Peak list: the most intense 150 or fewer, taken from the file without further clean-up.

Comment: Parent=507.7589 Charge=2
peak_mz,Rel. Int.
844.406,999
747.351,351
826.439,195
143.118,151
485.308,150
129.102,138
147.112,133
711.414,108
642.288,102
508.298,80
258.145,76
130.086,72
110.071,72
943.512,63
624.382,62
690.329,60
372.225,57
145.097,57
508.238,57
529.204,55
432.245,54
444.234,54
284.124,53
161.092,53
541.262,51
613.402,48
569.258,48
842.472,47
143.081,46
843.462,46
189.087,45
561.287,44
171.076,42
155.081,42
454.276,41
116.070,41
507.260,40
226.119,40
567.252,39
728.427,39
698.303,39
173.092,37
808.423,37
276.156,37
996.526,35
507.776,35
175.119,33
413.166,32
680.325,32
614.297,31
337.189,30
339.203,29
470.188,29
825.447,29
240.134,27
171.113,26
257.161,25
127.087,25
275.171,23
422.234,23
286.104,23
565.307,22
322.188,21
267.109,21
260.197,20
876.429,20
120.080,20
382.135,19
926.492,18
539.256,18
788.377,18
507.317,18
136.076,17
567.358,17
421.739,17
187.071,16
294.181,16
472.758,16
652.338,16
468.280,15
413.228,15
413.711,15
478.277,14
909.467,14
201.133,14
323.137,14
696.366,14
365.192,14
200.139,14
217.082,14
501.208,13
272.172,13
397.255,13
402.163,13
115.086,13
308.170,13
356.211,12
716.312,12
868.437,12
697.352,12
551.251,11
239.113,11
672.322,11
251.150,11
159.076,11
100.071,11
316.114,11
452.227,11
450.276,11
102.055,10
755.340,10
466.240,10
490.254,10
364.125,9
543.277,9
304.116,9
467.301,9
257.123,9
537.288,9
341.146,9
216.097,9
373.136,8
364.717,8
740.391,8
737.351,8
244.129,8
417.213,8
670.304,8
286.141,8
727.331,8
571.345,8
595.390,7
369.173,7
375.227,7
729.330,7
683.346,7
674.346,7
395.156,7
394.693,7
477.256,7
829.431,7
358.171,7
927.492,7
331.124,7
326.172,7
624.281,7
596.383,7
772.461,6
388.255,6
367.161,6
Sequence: GIPGEEGVEK - 0.99
Modifications: none; Chemical formula: C43H71N11O17; Calculated mass: 1013.5029 Da; Cleavages seen: 8 of 9; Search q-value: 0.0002; Observed mass: 1013.503 Da; Order taken from the database: G1-I2
Peak labels: 147.112: y1 | 276.156: y2 | 375.227: y3 | 432.245: y4 | 561.287: y5 | 690.329: y6 | 747.351: y7 | 844.406: y8 | 171.113: b2 | 129.102: y1-H2O | 130.086: y1-NH3 | 258.145: y2-H2O | 543.277: y5-H2O | 672.322: y6-H2O | 143.118: a2 | 127.087: PG-CO internal | 155.081: PG internal | 159.076: GE-CO internal | 187.071: GE internal | 284.124: PGE internal | 286.141: EGV internal | 316.114: GEE internal | 373.136: GEEG internal | 413.166: PGEE internal | 470.188: PGEEG internal | 569.258: PGEEGV internal | 102.055: imm(E)
Apparently also in the isolation window: ATNDKPLQK (2+), giving 173.092: b2 | 275.171: y2 | 388.255: y3 | 402.163: b4 | 485.308: y4 | 613.402: y5 | 728.427: y6 | 740.391: b7 | 842.472: y7

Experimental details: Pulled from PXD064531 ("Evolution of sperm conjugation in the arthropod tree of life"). Sample conditions: organism: Cuerna striata; material: spermatostyles (pooled from several males); extract: SDS-PAGE gel slice, in-gel tryptic digest; fraction: gel slice 3. enzyme=trypsin. Instrument: Orbitrap Fusion Lumos.